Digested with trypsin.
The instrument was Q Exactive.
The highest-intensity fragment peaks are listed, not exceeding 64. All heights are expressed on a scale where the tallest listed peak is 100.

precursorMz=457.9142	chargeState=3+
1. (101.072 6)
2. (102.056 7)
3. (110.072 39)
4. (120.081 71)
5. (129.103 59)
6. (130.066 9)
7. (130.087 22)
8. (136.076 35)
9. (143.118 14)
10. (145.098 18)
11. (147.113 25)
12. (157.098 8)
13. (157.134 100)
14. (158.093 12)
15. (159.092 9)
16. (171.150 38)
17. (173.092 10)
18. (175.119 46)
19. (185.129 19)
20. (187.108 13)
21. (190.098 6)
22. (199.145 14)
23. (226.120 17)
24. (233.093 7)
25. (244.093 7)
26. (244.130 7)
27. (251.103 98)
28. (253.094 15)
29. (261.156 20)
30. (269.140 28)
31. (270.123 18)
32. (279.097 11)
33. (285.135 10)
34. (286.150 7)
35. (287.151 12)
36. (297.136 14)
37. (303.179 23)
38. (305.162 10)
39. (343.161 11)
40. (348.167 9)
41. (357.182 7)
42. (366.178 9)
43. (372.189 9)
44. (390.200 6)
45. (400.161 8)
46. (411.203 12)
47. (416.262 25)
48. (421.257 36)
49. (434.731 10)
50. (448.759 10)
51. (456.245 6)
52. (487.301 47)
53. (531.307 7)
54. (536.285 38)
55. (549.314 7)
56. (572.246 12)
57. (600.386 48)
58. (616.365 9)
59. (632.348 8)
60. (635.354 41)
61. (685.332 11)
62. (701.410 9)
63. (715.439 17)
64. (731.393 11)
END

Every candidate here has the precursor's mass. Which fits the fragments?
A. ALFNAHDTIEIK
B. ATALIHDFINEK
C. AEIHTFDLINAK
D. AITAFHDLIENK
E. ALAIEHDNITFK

D, namely AITAFHDLIENK.

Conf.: near certain
Fragment assignments: [(102.056, "imm. E"), (110.072, "imm. H"), (120.081, "imm. F"), (129.103, "y1-18"), (130.087, "y1-17"), (147.113, "y1"), (157.134, "a2"), (185.129, "b2"), (244.130, "y2-17"), (261.156, "y2"), (366.178, "internal HDL"), (372.189, "y3-18"), (390.200, "y3"), (400.161, "internal FHD"), (434.731, "y7(2+)"), (616.365, "y5"), (731.393, "y6")]